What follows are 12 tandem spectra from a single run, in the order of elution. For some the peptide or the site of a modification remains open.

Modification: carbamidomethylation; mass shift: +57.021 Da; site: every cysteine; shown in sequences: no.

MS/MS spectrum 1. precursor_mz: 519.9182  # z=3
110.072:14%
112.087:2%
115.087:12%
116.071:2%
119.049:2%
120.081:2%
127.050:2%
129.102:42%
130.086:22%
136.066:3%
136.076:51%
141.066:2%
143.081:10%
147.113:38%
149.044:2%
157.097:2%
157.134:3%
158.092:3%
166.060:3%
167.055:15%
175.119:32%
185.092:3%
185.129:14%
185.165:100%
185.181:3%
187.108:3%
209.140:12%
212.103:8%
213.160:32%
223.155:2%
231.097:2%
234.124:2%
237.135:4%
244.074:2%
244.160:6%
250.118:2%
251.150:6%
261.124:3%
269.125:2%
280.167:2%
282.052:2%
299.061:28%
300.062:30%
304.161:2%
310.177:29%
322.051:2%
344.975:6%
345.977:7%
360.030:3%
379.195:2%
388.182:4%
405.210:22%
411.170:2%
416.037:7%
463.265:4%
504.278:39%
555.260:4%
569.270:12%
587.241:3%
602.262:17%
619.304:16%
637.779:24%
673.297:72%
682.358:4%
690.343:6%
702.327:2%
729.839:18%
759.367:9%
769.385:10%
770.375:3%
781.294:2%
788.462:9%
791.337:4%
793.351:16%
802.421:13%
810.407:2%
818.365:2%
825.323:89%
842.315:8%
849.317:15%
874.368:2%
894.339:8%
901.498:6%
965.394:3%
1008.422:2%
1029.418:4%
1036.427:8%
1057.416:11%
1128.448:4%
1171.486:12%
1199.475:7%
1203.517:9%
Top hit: no confident match
Precursor neutral mass: 1556.733 Da

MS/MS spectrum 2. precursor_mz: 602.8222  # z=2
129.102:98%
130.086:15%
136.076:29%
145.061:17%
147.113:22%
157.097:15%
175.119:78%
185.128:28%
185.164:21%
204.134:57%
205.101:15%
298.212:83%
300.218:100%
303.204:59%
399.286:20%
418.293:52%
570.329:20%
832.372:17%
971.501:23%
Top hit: no peptide assigned
Precursor neutral mass: 1203.630 Da

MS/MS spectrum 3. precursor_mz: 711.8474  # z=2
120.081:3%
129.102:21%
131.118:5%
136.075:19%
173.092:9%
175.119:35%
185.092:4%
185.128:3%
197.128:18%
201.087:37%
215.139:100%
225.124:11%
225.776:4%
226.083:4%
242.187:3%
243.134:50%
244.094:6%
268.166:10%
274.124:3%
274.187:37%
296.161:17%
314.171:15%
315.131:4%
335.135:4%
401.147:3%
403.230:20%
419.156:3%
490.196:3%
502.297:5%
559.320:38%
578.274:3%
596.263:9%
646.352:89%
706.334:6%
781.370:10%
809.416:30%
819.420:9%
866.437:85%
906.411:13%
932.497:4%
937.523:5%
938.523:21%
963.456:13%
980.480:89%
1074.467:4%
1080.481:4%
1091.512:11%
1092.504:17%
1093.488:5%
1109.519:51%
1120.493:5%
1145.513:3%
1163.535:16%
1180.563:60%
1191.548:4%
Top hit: not identified
Precursor neutral mass: 1421.680 Da

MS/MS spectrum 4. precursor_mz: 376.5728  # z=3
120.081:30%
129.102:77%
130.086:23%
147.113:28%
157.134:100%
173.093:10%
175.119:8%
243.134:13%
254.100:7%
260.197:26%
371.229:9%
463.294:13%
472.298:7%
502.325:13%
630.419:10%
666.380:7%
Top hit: ALEALKIELK, probability 95%
Modified residues: none
Precursor neutral mass: 1126.697 Da
Annotation: 147.11: y1, 260.20: y2, 502.33: y4, 630.42: y5, 472.30: y8^2, 129.10: y1-18, 130.09: y1-17, 371.23: y3-18, 463.29: y8-18^2, 157.13: a2, 243.13: int. LE

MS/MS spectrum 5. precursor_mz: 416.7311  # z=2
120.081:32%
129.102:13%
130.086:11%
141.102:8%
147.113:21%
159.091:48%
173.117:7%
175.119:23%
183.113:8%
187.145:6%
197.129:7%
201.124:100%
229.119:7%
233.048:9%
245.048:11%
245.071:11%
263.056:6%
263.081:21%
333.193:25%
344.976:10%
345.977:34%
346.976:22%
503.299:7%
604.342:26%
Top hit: DLTGLWK, probability 80%
Precursor neutral mass: 831.448 Da
Annotation: 147.11: y1, 333.19: y2, 503.30: y4, 604.34: y5, 229.12: b2, 129.10: y1-18, 130.09: y1-17, 201.12: a2, 159.09: immonium W

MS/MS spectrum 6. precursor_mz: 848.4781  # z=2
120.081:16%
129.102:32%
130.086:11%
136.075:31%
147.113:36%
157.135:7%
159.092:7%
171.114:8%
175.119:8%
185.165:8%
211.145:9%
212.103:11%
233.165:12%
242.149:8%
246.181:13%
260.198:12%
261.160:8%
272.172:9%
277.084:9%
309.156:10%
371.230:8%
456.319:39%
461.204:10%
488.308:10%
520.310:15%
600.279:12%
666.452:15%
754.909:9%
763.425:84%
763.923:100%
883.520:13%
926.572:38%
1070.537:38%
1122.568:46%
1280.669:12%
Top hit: VAPPNYQPYPLPLVK, probability 90%
Modified residues: none
Precursor neutral mass: 1694.942 Da
Annotation: 147.11: y1, 246.18: y2, 456.32: y4, 666.45: y6, 926.57: y8, 763.43: y13^2, 171.11: b2, 129.10: y1-18, 130.09: y1-17, 754.91: y13-17^2, 309.16: int. PPN, 600.28: int. PPNYQ, 136.08: immonium Y, 763.92: y13^2 M+1

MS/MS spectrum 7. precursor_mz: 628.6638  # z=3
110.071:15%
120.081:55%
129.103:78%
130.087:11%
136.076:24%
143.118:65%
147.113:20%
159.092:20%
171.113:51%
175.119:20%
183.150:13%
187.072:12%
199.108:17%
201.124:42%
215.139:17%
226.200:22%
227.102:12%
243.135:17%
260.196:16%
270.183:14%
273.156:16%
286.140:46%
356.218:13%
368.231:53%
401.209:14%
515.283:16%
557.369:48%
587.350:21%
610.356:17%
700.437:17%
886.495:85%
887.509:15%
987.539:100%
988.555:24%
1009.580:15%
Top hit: VADLM(ox)TEVESHVPSLLK, probability 90%
Modified residues: oxidation on M5
Precursor neutral mass: 1882.970 Da
Annotation: 147.11: y1, 260.20: y2, 557.37: y5, 1009.58: y9, 171.11: b2, 286.14: b3, 129.10: y1-18, 130.09: y1-17, 270.18: y5-18^2, 143.12: a2, 110.07: immonium H

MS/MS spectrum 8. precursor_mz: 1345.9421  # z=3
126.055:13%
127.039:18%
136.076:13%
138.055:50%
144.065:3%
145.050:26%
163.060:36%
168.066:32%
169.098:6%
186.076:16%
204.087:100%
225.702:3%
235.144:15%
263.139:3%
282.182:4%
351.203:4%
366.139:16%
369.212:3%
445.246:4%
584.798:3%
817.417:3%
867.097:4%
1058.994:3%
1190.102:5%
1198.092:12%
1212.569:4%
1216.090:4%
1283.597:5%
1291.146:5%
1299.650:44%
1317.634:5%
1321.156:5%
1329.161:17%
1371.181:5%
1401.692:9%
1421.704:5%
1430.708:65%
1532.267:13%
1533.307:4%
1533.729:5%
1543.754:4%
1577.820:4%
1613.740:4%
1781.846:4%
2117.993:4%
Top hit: unidentified
Precursor neutral mass: 4034.804 Da

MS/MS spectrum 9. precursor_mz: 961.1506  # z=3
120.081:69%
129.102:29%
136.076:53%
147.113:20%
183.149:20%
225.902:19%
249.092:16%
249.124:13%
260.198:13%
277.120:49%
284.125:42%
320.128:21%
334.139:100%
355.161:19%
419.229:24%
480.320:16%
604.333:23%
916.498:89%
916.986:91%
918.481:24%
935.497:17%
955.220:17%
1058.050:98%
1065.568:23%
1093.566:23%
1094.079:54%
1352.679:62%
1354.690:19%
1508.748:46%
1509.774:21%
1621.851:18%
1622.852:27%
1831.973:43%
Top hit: unknown
Precursor neutral mass: 2880.430 Da

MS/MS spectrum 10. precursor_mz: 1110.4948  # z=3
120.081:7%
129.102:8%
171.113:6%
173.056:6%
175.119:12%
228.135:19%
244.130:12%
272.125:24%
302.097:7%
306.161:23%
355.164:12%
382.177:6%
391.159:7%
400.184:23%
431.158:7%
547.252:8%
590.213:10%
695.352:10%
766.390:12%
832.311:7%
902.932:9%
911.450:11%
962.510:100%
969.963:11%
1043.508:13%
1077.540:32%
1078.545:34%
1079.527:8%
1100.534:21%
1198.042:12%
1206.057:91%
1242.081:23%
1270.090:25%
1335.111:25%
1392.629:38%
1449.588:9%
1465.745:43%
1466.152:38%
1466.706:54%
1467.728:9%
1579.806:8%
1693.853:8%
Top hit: no confident match
Precursor neutral mass: 3328.463 Da

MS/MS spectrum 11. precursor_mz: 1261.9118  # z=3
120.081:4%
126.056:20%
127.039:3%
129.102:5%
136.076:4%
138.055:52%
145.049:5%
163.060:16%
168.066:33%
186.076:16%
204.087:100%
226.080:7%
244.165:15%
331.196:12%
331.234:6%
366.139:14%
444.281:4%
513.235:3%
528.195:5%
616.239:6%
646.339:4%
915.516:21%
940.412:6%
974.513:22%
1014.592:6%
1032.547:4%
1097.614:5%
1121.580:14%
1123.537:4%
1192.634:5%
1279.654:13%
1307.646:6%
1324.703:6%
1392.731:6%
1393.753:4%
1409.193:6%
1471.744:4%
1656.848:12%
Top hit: unassigned
Precursor neutral mass: 3782.714 Da

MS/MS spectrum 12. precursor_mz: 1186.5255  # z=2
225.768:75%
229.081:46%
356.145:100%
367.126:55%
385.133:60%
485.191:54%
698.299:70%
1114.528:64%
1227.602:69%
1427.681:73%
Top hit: SCPEEENVEAICQFFNTIGK, probability 60%
Precursor neutral mass: 2371.036 Da
Annotation: 1114.53: y9, 1227.60: y10, 1427.68: y12, 356.15: int. PEE, 485.19: int. PEEE, 698.30: int. PEEENV

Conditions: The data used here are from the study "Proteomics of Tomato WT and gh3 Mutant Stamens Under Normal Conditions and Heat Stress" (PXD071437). The sample was sourced from Solanum lycopersicum. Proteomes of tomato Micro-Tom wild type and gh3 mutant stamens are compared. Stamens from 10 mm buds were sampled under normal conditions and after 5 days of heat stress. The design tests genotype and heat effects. Sample details: strain: Micro-Tom; material: stamens from 10 mm floral buds. Digestion was done with trypsin. Acquisition was done on Q Exactive.